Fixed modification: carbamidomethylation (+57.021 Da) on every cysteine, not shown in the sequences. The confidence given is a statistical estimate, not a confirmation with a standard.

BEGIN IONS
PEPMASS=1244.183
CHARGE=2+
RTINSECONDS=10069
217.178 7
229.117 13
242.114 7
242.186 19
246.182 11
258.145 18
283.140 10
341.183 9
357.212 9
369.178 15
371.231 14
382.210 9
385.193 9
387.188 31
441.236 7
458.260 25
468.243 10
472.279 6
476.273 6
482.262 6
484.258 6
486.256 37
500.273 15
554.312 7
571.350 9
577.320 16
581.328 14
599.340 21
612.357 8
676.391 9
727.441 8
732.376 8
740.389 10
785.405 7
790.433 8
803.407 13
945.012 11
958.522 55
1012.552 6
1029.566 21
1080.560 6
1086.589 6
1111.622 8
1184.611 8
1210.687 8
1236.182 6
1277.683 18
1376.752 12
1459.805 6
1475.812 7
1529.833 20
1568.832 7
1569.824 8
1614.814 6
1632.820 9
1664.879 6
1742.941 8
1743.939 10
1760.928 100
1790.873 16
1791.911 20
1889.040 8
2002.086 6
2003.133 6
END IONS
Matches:
1. VETGVLKPGMVVTFAPANVTTEVK (prob. 0.99)
Molecular formula: C112H187N27O34S; Bond coverage: 15 of 23; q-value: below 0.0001; Protein's organism: Danio rerio; Residues the ladder does not order: V1-E2, T3-G4, P8-M10, T13-F14, P16-A17, T21-E22, V23-K24
Interpreted peaks:
b2: 229.117
int. LK: 242.186
y2: 246.182
int. TGV: 258.145
int. PAN: 283.140
y3-H2O: 357.212
b4-H2O: 369.178
int. TGVL: 371.231
int. PANV: 382.210
int. PGMV: 385.193
b4: 387.188
y4-H2O: 458.260
b5-H2O: 468.243
y4: 476.273
int. PGMVV: 484.258
b5: 486.256
a6: 571.350
y5: 577.320
b6-H2O: 581.328
b6: 599.340
y6: 676.391
b7: 727.441
y7: 790.433
y18 2+: 945.012
y9: 958.522
b10: 1012.552
y10: 1029.566
b11: 1111.622
b12: 1210.687
y12: 1277.683
y13: 1376.752
y14: 1475.812
b15: 1529.833
y17: 1760.928
y18: 1889.040
y19: 2002.086

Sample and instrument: Sample species: Danio rerio. Experimental condition: material: whole brain homogenate. The proteins had been digested by trypsin. MS instrument: Q Exactive.